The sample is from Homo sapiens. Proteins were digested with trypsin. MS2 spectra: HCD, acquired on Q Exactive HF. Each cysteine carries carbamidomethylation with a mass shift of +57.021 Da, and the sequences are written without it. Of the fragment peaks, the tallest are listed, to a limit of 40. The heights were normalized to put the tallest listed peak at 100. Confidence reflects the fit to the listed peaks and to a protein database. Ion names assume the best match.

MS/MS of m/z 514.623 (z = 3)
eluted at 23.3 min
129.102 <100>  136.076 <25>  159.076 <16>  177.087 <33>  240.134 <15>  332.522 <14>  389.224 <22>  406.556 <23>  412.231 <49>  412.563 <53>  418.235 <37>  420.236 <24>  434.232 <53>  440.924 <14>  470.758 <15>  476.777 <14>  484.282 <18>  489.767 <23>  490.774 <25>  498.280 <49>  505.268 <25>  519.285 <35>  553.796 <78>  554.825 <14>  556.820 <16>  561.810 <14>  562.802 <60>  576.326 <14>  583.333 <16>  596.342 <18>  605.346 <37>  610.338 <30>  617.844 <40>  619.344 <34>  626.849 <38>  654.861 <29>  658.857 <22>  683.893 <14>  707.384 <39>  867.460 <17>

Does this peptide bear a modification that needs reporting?
None.

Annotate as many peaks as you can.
{"y2": 177.087, "y14++": 658.857, "y15++": 707.384, "b10++": 498.280, "b11++": 554.825, "b12++": 583.333, "b13++": 626.849, "y2-H2O": 159.076, "b10-NH3++": 489.767, "b13-H2O++": 617.844, "internal PPRPGA": 576.326}

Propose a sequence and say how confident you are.
1) KPPRPGAPGHLGSLAS, 0.99

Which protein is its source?
Focal adhesion kinase 1 (PTK2, Q05397), residues 875 to 890.

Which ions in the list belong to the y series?
y2, y14 and y15.